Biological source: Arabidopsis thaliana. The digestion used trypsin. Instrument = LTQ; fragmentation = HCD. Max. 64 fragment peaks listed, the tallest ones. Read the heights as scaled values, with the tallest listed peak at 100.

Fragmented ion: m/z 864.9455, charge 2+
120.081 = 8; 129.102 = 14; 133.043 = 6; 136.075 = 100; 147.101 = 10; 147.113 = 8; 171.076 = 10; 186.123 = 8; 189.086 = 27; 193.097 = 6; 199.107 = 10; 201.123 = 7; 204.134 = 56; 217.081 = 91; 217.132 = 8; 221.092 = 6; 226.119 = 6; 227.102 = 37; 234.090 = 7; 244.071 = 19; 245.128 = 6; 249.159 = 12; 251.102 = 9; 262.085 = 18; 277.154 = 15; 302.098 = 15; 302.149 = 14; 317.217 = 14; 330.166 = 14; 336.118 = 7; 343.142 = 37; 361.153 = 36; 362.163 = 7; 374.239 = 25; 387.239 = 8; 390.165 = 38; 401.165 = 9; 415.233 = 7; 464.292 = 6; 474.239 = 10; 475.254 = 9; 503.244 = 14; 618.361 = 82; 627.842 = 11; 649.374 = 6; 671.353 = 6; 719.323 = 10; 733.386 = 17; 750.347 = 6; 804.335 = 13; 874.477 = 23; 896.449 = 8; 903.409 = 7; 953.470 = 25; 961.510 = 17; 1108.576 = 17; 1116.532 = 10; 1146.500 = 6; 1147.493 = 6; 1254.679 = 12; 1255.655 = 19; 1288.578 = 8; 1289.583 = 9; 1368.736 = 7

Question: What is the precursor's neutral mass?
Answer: Multiplying (m/z − 1.00728) by 2 gives a neutral mass of 1727.876 Da.

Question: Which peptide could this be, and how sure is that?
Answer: C[Carbamidomethyl]TVLFFSPQGQFLGK
Posterior probability: 0.99
Could also be: none

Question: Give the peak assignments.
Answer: F immonium at 120.081; y1-H2O at 129.102; a1 at 133.043; y1 at 147.113; y2-H2O at 186.123; y2 at 204.134; a2 at 234.090; b2-H2O at 244.071; b2 at 262.085; y3 at 317.217; b3-H2O at 343.142; b3 at 361.153; y4 at 464.292; b4 at 474.239; y6 at 649.374; internal PQGQFL at 671.353; y8 at 874.477; y9 at 961.510; y10 at 1108.576; y11 at 1255.655; y12 at 1368.736

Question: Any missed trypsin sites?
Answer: Missed cleavages: none.